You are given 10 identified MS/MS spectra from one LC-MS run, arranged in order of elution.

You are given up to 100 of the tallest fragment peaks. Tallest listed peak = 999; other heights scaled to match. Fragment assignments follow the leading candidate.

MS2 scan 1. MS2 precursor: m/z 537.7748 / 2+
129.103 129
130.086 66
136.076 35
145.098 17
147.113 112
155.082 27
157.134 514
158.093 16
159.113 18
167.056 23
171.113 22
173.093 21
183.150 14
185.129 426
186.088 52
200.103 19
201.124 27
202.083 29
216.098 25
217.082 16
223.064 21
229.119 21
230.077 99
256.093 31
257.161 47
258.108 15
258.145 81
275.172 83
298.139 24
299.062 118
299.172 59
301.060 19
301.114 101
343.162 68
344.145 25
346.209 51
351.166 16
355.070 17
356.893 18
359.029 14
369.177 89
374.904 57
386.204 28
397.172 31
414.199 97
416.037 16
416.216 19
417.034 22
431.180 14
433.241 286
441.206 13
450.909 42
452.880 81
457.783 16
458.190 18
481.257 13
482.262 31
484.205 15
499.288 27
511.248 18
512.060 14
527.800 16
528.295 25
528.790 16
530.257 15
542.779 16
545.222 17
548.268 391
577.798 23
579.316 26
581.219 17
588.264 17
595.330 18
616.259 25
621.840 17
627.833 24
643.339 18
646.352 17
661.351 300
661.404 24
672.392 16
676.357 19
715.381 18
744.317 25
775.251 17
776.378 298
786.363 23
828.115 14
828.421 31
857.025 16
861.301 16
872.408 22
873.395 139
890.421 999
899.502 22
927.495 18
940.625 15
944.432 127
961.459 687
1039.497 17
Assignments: 147.113 -> y1 +K, 275.172 -> y2 +Q, 346.209 -> y3 +A, 433.241 -> y4 +S, 548.268 -> y5 +D, 661.351 -> y6 +I, 776.378 -> y7 +D, 890.421 -> y8 +N, 961.459 -> y9 +A, 185.129 -> b2 +IA, 299.172 -> b3 +N, 414.199 -> b4 +D, 129.103 -> y1-H2O, 130.086 -> y1-NH3, 257.161 -> y2-H2O, 258.145 -> y2-NH3, 416.216 -> y4-NH3, 530.257 -> y5-H2O, 643.339 -> y6-H2O, 872.408 -> y8-H2O, 873.395 -> y8-NH3, 944.432 -> y9-NH3, 397.172 -> b4-NH3, 157.134 -> a2, 386.204 -> a4, 158.093 -> AN-CO internal, 186.088 -> AN internal, 200.103 -> AQ internal, 201.124 -> DI-CO internal, 202.083 -> ND-CO internal, 229.119 -> DI internal, 230.077 -> ND internal, 301.114 -> AND internal, 343.162 -> NDI internal, 344.145 -> DID internal, 431.180 -> DIDS internal, 458.190 -> NDID internal
Call: IANDIDSAQK
Estimated probability: 99%
Competing matches: none
Monoisotopic mass: 1073.5353 Da | Error: -0.2 ppm | Share of listed intensity explained: 78%

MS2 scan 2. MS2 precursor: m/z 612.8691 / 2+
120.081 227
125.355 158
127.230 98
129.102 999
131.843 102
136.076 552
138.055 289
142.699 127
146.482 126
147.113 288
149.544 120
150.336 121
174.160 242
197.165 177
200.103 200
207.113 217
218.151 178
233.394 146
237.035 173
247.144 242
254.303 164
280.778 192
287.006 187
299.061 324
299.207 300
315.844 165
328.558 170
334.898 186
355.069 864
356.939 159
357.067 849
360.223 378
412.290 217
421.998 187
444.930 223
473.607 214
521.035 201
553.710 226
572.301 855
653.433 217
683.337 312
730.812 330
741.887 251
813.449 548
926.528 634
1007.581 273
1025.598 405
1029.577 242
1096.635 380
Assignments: 147.113 -> y1 +K, 218.151 -> y2 +A, 360.223 -> y4 +AA, 572.301 -> y6 +PD, 813.449 -> y8 +LQ, 926.528 -> y9 +I, 1025.598 -> y10 +V, 1096.635 -> y11 +A, 299.207 -> b3 +KAV, 412.290 -> b4 +I, 653.433 -> b6 +LQ, 1007.581 -> b10, 129.102 -> y1-H2O, 683.337 -> y7-NH3
Call: KAVILQPDAAAK
Estimated probability: 99%
Competing matches: none
Monoisotopic mass: 1223.7238 Da | Error: -0.1 ppm | Share of listed intensity explained: 41% | Source protein: Bacterial Ig-like domain-containing protein (JH395_11860, A0AAX1K7B0)

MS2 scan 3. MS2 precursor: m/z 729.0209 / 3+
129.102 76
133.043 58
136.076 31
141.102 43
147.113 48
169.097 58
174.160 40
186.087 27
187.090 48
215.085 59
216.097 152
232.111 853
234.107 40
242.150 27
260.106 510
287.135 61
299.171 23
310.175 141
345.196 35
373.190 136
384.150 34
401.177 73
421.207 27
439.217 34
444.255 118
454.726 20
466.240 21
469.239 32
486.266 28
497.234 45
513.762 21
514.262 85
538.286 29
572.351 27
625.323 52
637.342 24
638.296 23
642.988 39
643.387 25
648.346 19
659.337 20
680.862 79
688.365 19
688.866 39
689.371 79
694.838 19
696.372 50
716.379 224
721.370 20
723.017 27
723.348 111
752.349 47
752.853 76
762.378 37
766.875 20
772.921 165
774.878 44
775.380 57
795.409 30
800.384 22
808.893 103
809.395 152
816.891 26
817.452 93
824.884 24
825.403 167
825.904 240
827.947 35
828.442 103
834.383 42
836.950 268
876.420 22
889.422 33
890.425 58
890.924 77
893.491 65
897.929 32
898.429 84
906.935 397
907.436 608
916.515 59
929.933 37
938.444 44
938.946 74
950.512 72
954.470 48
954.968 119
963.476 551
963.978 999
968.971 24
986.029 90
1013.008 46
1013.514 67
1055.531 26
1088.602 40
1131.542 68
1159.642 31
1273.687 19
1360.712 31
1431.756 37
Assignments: 147.113 -> y1 +K, 310.175 -> y2 +Y, 439.217 -> y3 +E, 538.286 -> y4 +V, 625.323 -> y5 +S, 762.378 -> y6 +H, 876.420 -> y7 +N, 1131.542 -> y10 +PAS, 774.878 -> y13^2 +NRF, 825.403 -> y14^2 +T, 906.935 -> y15^2 +Y, 963.476 -> y16^2 +I, 1013.008 -> y17^2 +V, 260.106 -> b2 +C[Carbamidomethyl]V, 373.190 -> b3 +I, 907.436 -> b7, 938.444 -> b16^2, 129.102 -> y1-H2O, 421.207 -> y3-H2O, 816.891 -> y14-NH3^2, 897.929 -> y15-H2O^2, 898.429 -> y15-NH3^2, 954.470 -> y16-H2O^2, 954.968 -> y16-NH3^2, 890.425 -> b7-NH3, 929.933 -> b16-NH3^2, 133.043 -> a1, 232.111 -> a2, 345.196 -> a3, 723.017 -> p-H2O^3, 723.348 -> p-NH3^3, 141.102 -> PA-CO internal, 169.097 -> PA internal, 216.097 -> TN internal, 136.076 -> Y immonium, 775.380 -> y13^2 M+1, 825.904 -> y14^2 M+1, 938.946 -> b16^2 M+1, 963.978 -> y16^2 M+1, 1013.514 -> y17^2 M+1
Call: C[Carbamidomethyl]VIYTNRFPASNHSVEYK
Estimated probability: 99%
Competing matches: none
Monoisotopic mass: 2184.0422 Da | Error: -0.6 ppm | Share of listed intensity explained: 65%

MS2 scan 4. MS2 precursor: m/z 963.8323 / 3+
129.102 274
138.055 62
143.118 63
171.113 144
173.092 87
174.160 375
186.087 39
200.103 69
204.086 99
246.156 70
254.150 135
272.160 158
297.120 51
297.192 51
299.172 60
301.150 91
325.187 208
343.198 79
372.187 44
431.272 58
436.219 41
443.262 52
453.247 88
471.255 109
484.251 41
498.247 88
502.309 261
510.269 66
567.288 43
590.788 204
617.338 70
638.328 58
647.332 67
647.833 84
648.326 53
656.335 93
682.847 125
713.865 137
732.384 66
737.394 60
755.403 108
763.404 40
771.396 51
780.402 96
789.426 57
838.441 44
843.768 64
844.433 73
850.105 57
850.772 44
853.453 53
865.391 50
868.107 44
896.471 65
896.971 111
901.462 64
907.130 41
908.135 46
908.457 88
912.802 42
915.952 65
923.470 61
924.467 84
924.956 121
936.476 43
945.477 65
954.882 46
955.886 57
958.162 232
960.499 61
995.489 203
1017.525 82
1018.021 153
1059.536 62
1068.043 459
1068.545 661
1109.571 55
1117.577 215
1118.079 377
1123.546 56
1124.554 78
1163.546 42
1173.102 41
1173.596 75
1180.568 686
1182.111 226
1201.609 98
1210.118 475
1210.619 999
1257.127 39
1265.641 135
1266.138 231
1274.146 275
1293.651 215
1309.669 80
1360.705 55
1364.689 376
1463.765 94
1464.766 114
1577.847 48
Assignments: 246.156 -> y2 +AR, 431.272 -> y4 +GK, 502.309 -> y5 +A, 617.338 -> y6 +D, 780.402 -> y7 +Y, 908.457 -> y8 +Q, 995.489 -> y9 +S, 498.247 -> y9^2, 1123.546 -> y10 +Q, 1180.568 -> y11 +G, 590.788 -> y11^2, 1293.651 -> y12 +I, 647.332 -> y12^2, 1364.689 -> y13 +A, 682.847 -> y13^2, 1463.765 -> y14 +V, 732.384 -> y14^2, 896.471 -> y17^2 +SQL, 960.499 -> y18^2 +Q, 1017.525 -> y19^2 +N, 1068.043 -> y20^2 +T, 1117.577 -> y21^2 +V, 1210.118 -> y23^2 +GQ, 1274.146 -> y24^2 +Q, 1309.669 -> y25^2 +A, 907.130 -> y26^3 +T, 171.113 -> b2 +VA, 272.160 -> b3 +T, 343.198 -> b4 +A, 471.255 -> b5 +Q, 656.335 -> b7 +GQ, 755.403 -> b8 +V, 1163.546 -> y11-NH3, 844.433 -> y16-NH3^2, 1059.536 -> y20-NH3^2, 1173.102 -> y22-NH3^2, 1201.609 -> y23-NH3^2, 1265.641 -> y24-NH3^2, 254.150 -> b3-H2O, 325.187 -> b4-H2O, 453.247 -> b5-H2O, 510.269 -> b6-H2O, 638.328 -> b7-H2O, 737.394 -> b8-H2O, 838.441 -> b9-H2O, 143.118 -> a2, 443.262 -> a5, 958.162 -> p-NH3^3, 173.092 -> AT internal, 186.087 -> QG internal, 200.103 -> AQ internal, 299.172 -> IGQ internal, 301.150 -> TAQ internal, 372.187 -> ATAQ internal, 647.833 -> y12^2 M+1, 896.971 -> y17^2 M+1, 1018.021 -> y19^2 M+1, 1068.545 -> y20^2 M+1, 1118.079 -> y21^2 M+1, 1124.554 -> y10 M+1, 1173.596 -> y22-NH3^2 M+1, 1210.619 -> y23^2 M+1, 1266.138 -> y24-NH3^2 M+1, 1464.766 -> y14 M+1
Call: VATAQGQVTNQSQLVAIGQSQYDAGKAR
Estimated probability: 99%
Competing matches: none
Monoisotopic mass: 2888.4740 Da | Error: +0.4 ppm | Share of listed intensity explained: 78%

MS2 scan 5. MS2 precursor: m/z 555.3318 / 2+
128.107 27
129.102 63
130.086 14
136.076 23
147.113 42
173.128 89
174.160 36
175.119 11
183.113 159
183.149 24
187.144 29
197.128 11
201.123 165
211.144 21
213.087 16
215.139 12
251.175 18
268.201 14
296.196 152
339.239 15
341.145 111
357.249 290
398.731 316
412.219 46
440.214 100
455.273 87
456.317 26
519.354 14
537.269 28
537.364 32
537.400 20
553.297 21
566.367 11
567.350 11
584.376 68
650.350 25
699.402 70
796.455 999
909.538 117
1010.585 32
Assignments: 147.113 -> y1 +K, 357.249 -> y3 +PI, 456.317 -> y4 +V, 584.376 -> y5 +Q, 699.402 -> y6 +D, 796.455 -> y7 +P, 398.731 -> y7^2, 909.538 -> y8 +I, 455.273 -> y8^2, 1010.585 -> y9 +T, 201.123 -> b2 +VT, 129.102 -> y1-H2O, 130.086 -> y1-NH3, 339.239 -> y3-H2O, 567.350 -> y5-NH3, 183.113 -> b2-H2O, 296.196 -> b3-H2O, 173.128 -> a2, 183.149 -> IP-CO internal, 187.144 -> TI-CO internal, 197.128 -> VP internal, 211.144 -> IP internal, 213.087 -> PD internal, 215.139 -> TI internal, 341.145 -> PDQ internal, 440.214 -> PDQV internal, 537.269 -> PDQVP internal, 650.350 -> PDQVPI internal
Call: VTIPDQVPIK
Estimated probability: 99%
Competing matches: none
Monoisotopic mass: 1108.6492 Da | Error: -0.1 ppm | Share of listed intensity explained: 92%

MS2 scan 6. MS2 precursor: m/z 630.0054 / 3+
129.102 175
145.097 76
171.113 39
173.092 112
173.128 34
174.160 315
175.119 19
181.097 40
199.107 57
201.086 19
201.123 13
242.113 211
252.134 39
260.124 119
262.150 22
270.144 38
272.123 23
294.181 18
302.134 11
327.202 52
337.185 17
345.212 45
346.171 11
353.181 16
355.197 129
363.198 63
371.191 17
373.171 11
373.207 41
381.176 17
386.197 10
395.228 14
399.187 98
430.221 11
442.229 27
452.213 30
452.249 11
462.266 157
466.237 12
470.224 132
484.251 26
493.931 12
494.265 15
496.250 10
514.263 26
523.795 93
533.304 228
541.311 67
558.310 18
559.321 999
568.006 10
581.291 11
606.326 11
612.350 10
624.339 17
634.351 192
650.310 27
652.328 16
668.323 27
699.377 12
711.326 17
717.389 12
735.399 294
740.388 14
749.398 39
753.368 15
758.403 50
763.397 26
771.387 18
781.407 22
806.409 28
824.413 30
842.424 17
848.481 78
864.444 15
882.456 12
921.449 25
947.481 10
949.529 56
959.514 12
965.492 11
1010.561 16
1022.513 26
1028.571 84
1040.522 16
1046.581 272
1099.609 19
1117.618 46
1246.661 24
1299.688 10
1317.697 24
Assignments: 175.119 -> y1 +R, 262.150 -> y2 +S, 363.198 -> y3 +T, 462.266 -> y4 +V, 533.304 -> y5 +A, 634.351 -> y6 +T, 735.399 -> y7 +T, 848.481 -> y8 +I, 949.529 -> y9 +T, 1046.581 -> y10 +P, 523.795 -> y10^2, 1117.618 -> y11 +A, 1246.661 -> y12 +E, 1317.697 -> y13 +A, 758.403 -> y15^2 +PT, 173.092 -> b2 +TA, 260.124 -> b3 +S, 373.207 -> b4 +I, 771.387 -> b8, 842.424 -> b9 +A, 1040.522 -> b11 +PT, 346.171 -> y3-NH3, 717.389 -> y7-H2O, 1028.571 -> y10-H2O, 1099.609 -> y11-H2O, 1299.688 -> y13-H2O, 749.398 -> y15-H2O^2, 242.113 -> b3-H2O, 355.197 -> b4-H2O, 452.249 -> b5-H2O, 824.413 -> b9-H2O, 1022.513 -> b11-H2O, 145.097 -> a2, 345.212 -> a4, 171.113 -> AV internal, 173.128 -> SI-CO internal, 181.097 -> PT-H2O internal, 199.107 -> PT internal, 201.086 -> AE internal, 201.123 -> SI internal, 252.134 -> PTA-H2O internal, 270.144 -> PTA internal, 272.123 -> AEA internal, 302.134 -> TAE internal, 373.171 -> TAEA internal, 399.187 -> PTAE internal, 470.224 -> PTAEA internal
Call: TASIPTAEAPTITTAVTSR
Estimated probability: 99%
Competing matches: none
Monoisotopic mass: 1886.9949 Da | Error: -0.3 ppm | Share of listed intensity explained: 58%

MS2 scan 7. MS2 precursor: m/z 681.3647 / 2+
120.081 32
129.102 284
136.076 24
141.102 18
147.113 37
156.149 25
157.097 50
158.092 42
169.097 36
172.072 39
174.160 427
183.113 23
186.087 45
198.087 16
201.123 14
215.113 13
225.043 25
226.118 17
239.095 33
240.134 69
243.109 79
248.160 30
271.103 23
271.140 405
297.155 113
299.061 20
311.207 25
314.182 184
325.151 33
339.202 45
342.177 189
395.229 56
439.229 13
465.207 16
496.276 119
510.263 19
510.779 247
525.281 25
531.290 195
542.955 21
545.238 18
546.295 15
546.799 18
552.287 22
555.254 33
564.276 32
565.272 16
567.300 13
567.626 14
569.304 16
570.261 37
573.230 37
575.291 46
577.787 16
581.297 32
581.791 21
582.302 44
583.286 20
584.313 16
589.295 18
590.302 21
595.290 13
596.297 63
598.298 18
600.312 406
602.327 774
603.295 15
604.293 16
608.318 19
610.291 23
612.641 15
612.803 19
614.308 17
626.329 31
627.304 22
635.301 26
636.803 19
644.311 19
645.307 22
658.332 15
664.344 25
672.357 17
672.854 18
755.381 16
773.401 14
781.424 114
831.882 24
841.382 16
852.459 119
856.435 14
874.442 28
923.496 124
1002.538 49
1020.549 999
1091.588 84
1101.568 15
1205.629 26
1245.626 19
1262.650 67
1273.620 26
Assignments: 147.113 -> y1 +K, 248.160 -> y2 +T, 395.229 -> y3 +F, 496.276 -> y4 +T, 781.424 -> y6 +VW, 852.459 -> y7 +A, 923.496 -> y8 +A, 1020.549 -> y9 +P, 510.779 -> y9^2, 1091.588 -> y10 +A, 546.295 -> y10^2, 1205.629 -> y11 +N, 1262.650 -> y12 +G, 157.097 -> b2 +VG, 271.140 -> b3 +N, 342.177 -> b4 +A, 439.229 -> b5 +P, 510.263 -> b6 +A, 581.297 -> b7 +A, 664.344 -> y5-H2O, 1002.538 -> y9-H2O, 1245.626 -> y12-NH3, 325.151 -> b4-NH3, 564.276 -> b7-NH3, 129.102 -> a2, 314.182 -> a4, 672.357 -> p-H2O^2, 672.854 -> p-NH3^2, 141.102 -> AP-CO internal, 158.092 -> NA-CO internal, 169.097 -> AP internal, 172.072 -> GN internal, 186.087 -> NA internal, 240.134 -> APA internal, 243.109 -> GNA internal, 339.202 -> PAAV internal, 525.281 -> PAAVW internal, 626.329 -> PAAVWT internal, 120.081 -> F immonium, 546.799 -> y10^2 M+1
Call: VGNAPAAVWTFTK
Estimated probability: 99%
Competing matches: none
Monoisotopic mass: 1360.7139 Da | Error: +0.7 ppm | Share of listed intensity explained: 56%

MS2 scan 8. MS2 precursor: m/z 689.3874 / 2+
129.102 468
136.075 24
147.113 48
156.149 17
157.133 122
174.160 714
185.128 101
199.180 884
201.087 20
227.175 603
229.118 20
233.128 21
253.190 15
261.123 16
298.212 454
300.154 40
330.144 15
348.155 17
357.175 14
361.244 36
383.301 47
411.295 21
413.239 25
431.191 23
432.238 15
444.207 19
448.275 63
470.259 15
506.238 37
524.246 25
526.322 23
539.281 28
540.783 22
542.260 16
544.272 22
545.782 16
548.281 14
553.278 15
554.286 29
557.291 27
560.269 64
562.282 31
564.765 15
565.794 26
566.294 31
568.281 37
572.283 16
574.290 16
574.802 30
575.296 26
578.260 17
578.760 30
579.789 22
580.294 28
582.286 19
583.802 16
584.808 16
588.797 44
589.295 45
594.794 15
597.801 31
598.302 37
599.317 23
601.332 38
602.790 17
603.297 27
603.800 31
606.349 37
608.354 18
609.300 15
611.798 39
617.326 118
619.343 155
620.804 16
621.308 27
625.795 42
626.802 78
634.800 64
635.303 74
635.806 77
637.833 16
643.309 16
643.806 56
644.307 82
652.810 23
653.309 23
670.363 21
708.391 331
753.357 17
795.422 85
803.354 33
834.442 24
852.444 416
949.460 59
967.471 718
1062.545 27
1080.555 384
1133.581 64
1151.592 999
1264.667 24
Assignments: 147.113 -> y1 +K, 361.244 -> y3 +TL, 448.275 -> y4 +S, 708.391 -> y6 +PY, 795.422 -> y7 +S, 852.444 -> y8 +G, 967.471 -> y9 +D, 1080.555 -> y10 +L, 540.783 -> y10^2, 1151.592 -> y11 +A, 1264.667 -> y12 +I, 227.175 -> b2 +LI, 298.212 -> b3 +A, 411.295 -> b4 +L, 526.322 -> b5 +D, 129.102 -> y1-H2O, 949.460 -> y9-H2O, 1062.545 -> y10-H2O, 1133.581 -> y11-H2O, 199.180 -> a2, 383.301 -> a4, 157.133 -> IA-CO internal, 185.128 -> IA internal, 229.118 -> LD internal, 233.128 -> PY-CO internal, 261.123 -> PY internal, 300.154 -> ALD internal, 330.144 -> SPY-H2O internal, 348.155 -> SPY internal, 357.175 -> ALDG internal, 413.239 -> IALD internal, 562.282 -> PYSTL internal, 136.075 -> Y immonium
Call: LIALDGSPYSTLK
Estimated probability: 99%
Competing matches: none
Monoisotopic mass: 1376.7551 Da | Error: +3.7 ppm | Share of listed intensity explained: 69%

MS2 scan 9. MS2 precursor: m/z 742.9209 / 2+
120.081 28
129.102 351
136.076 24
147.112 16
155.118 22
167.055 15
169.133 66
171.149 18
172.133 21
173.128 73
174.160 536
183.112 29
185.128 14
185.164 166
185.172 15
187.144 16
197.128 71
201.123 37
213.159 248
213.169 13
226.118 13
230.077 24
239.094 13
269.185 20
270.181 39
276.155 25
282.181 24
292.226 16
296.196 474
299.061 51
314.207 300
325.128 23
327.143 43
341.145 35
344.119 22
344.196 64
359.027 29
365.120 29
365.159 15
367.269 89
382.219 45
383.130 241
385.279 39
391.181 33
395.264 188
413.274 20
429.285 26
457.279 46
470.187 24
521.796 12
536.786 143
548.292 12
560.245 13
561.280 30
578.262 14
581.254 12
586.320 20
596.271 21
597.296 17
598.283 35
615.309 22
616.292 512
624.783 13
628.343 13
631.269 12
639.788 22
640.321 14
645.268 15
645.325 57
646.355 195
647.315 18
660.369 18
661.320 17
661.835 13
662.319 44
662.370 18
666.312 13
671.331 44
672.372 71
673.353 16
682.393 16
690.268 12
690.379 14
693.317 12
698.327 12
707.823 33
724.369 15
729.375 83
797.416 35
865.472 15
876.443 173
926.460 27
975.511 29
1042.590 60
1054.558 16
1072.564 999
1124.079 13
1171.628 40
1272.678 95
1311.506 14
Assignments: 147.112 -> y1 +K, 276.155 -> y2 +E, 391.181 -> y3 +D, 616.292 -> y5 +PQ, 729.375 -> y6 +L, 876.443 -> y7 +F, 975.511 -> y8 +V, 1072.564 -> y9 +P, 536.786 -> y9^2, 1171.628 -> y10 +V, 586.320 -> y10^2, 1272.678 -> y11 +T, 213.159 -> b2 +LV, 314.207 -> b3 +T, 413.274 -> b4 +V, 129.102 -> y1-H2O, 598.283 -> y5-H2O, 1054.558 -> y9-H2O, 296.196 -> b3-H2O, 395.264 -> b4-H2O, 185.164 -> a2, 385.279 -> a4, 169.133 -> VP-CO internal, 173.128 -> VT-CO internal, 183.112 -> VT-H2O internal, 197.128 -> VP internal, 201.123 -> VT internal, 226.118 -> PQ internal, 341.145 -> PQD internal, 344.196 -> PVF internal, 457.279 -> PVFL internal, 470.187 -> PQDE internal, 682.393 -> PVFLPQ internal, 120.081 -> F immonium
Call: LVTVPVFLPQDEK
Estimated probability: 99%
Competing matches: none
Monoisotopic mass: 1483.8286 Da | Error: -0.9 ppm | Share of listed intensity explained: 65%

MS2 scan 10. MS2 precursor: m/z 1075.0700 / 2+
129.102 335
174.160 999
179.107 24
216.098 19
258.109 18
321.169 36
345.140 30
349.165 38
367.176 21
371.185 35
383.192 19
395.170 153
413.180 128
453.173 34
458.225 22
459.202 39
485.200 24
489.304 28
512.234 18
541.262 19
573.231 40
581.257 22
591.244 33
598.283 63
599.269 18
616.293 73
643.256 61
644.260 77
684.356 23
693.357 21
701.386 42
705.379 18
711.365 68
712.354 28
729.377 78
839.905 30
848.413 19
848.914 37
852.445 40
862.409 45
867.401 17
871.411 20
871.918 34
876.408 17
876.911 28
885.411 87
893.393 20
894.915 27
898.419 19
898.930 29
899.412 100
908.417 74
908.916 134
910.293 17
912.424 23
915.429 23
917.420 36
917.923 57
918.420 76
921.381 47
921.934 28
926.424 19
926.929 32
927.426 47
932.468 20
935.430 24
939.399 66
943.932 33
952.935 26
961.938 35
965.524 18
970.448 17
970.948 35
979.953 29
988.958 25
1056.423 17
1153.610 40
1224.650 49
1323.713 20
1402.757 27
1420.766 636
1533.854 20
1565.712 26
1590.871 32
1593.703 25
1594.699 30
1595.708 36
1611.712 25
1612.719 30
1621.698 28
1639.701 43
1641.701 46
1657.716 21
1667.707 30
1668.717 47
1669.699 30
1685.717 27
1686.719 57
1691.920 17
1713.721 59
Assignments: 489.304 -> y5, 705.379 -> y7 +TD, 852.445 -> y8 +F, 965.524 -> y9 +I, 1153.610 -> y11 +ST, 1224.650 -> y12 +A, 1323.713 -> y13 +V, 1420.766 -> y14 +P, 1533.854 -> y15 +I, 1590.871 -> y16 +G, 1691.920 -> y17 +T, 458.225 -> b4, 616.293 -> b6 +TG, 729.377 -> b7 +I, 129.102 -> y1-H2O, 1402.757 -> y14-H2O, 541.262 -> b5-H2O, 598.283 -> b6-H2O, 599.269 -> b6-NH3, 711.365 -> b7-H2O, 712.354 -> b7-NH3, 701.386 -> a7, 345.140 -> SQE internal
Call: LSQETGIPVASTIFTDSLAAK
Estimated probability: 99%
Competing matches: none
Monoisotopic mass: 2148.1314 Da | Error: -2.8 ppm | Share of listed intensity explained: 31%

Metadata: Proteins carried in extracellular vesicles of the probiotic Lactiplantibacillus plantarum PCM 2675 were identified by shotgun proteomics. Vesicles were isolated from cells grown on MRS agar, and two biological replicates were analysed; there is no comparison group in this dataset. Experimental condition: organism: Lactiplantibacillus plantarum; strain: PCM 2675; material: extracellular vesicles; medium: MRS agar. The protease used was trypsin. Analysis was carried out on Q Exactive HF.